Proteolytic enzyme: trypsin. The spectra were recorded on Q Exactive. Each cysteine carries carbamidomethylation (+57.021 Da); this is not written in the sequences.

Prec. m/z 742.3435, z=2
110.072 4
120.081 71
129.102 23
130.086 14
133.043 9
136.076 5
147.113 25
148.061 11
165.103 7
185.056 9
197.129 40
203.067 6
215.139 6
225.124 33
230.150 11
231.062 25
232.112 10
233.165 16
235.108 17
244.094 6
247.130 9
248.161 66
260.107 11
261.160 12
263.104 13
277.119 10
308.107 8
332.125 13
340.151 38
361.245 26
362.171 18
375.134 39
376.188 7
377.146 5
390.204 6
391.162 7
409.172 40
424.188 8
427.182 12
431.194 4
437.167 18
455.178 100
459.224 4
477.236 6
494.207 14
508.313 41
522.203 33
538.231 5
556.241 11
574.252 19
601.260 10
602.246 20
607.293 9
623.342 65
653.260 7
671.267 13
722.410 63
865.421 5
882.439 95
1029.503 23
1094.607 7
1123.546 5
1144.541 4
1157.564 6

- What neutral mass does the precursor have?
  The m/z less the proton mass (1.00728), all multiplied by 2, is 1482.672 Da.

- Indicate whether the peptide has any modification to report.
  Yes: cyclisation to pyroglutamate on the N-terminus.

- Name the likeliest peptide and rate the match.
  (-17.03)-QLDDFCVDFITK (prob. 99%)

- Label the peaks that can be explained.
  imm. F	120.081
y1-H2O	129.102
y1-NH3	130.086
imm. C(cam)	133.043
y1	147.113
a2	197.129
int. DD-CO	203.067
int. IT	215.139
b2	225.124
y2-H2O	230.150
int. DD	231.062
int. CV-CO	232.112
int. FI-CO	233.165
int. DF-CO	235.108
y2	248.161
int. CV	260.107
int. FI	261.160
int. DF	263.104
int. FC	308.107
b3	340.151
y3	361.245
int. VDF	362.171
int. CVD	375.134
int. DFI	376.188
a4	427.182
b4-H2O	437.167
b4	455.178
int. DFIT	477.236
y4	508.313
int. DFCV	522.203
a5	574.252
b5	602.246
y5	623.342
y6	722.410
y7-NH3	865.421
y7	882.439
y8	1029.503
y9	1144.541

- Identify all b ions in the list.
  b2, b3, b4 and b5.

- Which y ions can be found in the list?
  y1, y2, y3, y4, y5, y6, y7, y8 and y9.